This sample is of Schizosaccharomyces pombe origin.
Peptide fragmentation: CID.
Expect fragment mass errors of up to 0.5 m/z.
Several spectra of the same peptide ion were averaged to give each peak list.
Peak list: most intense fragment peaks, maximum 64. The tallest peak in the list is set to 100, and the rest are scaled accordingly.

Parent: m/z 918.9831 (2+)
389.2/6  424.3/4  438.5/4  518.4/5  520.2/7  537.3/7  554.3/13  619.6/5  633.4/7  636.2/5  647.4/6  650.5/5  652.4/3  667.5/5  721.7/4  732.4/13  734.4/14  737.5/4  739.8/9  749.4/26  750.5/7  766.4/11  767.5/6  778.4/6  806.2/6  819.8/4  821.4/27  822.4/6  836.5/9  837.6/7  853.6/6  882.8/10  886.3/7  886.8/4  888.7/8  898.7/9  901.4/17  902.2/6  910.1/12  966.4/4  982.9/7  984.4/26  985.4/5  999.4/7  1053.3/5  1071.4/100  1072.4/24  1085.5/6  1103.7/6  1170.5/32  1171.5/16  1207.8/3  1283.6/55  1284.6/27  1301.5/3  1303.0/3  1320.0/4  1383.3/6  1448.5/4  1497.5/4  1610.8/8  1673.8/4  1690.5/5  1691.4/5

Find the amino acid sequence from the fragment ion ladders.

Neutral precursor mass: 1835.952 Da, from m/z 918.9831 at charge 2+.

Reading from the C-terminal end, the y series starts at water plus a proton (19.018):
y ion 389.2: +370.2 = an unassigned stretch
y ion 647.4: +258.2 = a mass that would fit E + E
y ion 734.4: +87.0 = S
y ion 821.4: +87.0 = S
y ion 984.4: +163.0 = Y
y ion 1071.4: +87.0 = S
y ion 1170.5: +99.1 = V
y ion 1283.6: +113.1 = L/I
y ion 1610.8: +327.2 = an unassigned stretch
Spacing between the final y ion and MH+: 226.2 = possibly E + P, or L/I + L/I

b series from the N-terminal end, starting value H+ (1.007):
b ion 554.3: +553.3 = an unassigned stretch
b ion 667.5: +113.2 = L/I
b ion 766.4: +98.9 = V
b ion 1103.7: +337.3 = an unassigned stretch

Sequence with mass gaps: {226.2}{327.2}LVSYSS{258.2}{370.2}. Each L may be isoleucine.

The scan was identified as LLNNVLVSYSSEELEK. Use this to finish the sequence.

LL accounts for the 226.2 gap (calc. 226.168).
NNV accounts for the 327.2 gap (calc. 327.154).
EE accounts for the 258.2 gap (calc. 258.085).
LEK accounts for the 370.2 gap (calc. 370.222).
Whole peptide: calculated 1835.952 Da, measured 1835.952.

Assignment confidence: firm, 99%
Matched peaks: 389.2 is y3; 537.3 is b5-NH3; 554.3 is b5; 647.4 is y5; 650.5 is b6-NH3; 667.5 is b6; 734.4 is y6; 739.8 is y13-H2O 2+; 749.4 is b7-NH3; 750.5 is b7-NH3 isotope; 766.4 is b7; 767.5 is b7 isotope; 821.4 is y7; 822.4 is y7 isotope; 836.5 is b8-NH3; 910.1 is p-H2O 2+; 966.4 is y8-H2O; 984.4 is y8; 985.4 is y8 isotope; 1071.4 is y9; 1072.4 is y9 isotope; 1085.5 is b10-H2O; 1103.7 is b10; 1170.5 is y10; 1171.5 is y10 isotope; 1283.6 is y11; 1284.6 is y11 isotope; 1610.8 is y14; 1673.8 is b15-NH3